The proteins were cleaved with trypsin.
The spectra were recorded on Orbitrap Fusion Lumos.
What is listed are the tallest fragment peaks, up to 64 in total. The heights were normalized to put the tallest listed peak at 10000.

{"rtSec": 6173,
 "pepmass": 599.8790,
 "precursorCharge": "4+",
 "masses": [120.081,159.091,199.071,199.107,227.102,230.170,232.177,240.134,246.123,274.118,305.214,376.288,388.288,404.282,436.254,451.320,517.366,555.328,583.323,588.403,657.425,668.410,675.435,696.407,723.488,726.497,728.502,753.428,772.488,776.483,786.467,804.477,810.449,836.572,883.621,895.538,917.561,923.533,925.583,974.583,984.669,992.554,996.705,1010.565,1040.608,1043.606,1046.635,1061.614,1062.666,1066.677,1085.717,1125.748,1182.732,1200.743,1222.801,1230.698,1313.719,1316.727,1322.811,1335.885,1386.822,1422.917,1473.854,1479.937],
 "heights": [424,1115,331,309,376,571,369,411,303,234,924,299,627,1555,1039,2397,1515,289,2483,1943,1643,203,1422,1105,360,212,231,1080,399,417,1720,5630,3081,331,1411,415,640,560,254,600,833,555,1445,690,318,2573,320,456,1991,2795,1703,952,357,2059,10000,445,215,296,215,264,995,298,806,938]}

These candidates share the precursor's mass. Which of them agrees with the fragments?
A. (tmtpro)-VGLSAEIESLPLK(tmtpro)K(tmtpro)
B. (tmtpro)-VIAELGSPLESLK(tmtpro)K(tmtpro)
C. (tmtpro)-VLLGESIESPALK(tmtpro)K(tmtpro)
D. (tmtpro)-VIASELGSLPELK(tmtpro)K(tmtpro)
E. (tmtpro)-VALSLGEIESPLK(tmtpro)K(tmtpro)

Option: D; peptide: (tmtpro)-VIASELGSLPELK(tmtpro)K(tmtpro). Matched b and y ion counts: 6 for A, 8 for B, 5 for C, 16 for D and 9 for E.

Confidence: near certain, 99%
Assigned peaks:
- 1222.801: y5+
- 804.477: b5+
- 1043.606: b8-H2O+
- 451.320: y1+
- 588.403: b3+
- 786.467: b5-H2O+
- 657.425: b4-H2O+
- 404.282: b1+
- 517.366: b2+
- 996.705: y3+
- 675.435: b4+
- 883.621: y2+
- 1125.748: y4+
- 1479.937: y8+
- 305.214: cleaved tag
- 917.561: b6+
- 974.583: b7+
- 1061.614: b8+
- 776.483: a5+
- 772.488: PELK(tmtpro) internal
- 227.102: PE internal
- 199.107: PE-CO internal
- 376.288: a1+
- 1422.917: y7+
- 1335.885: y6+